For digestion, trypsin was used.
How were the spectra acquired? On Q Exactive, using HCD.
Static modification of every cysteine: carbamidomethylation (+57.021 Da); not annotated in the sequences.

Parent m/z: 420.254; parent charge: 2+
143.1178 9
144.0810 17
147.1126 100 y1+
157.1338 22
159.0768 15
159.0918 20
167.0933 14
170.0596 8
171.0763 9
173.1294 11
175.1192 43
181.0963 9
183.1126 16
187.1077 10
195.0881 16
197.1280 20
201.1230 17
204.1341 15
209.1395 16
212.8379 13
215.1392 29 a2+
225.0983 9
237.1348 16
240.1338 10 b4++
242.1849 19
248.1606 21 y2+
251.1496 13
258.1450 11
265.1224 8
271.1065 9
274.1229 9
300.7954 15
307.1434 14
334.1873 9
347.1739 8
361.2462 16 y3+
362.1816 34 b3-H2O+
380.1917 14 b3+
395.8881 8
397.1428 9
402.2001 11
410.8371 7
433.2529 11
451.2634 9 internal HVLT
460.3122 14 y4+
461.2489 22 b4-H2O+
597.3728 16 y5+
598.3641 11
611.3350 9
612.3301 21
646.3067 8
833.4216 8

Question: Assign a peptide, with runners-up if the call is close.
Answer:
1) ELHVLTK	confident, 98%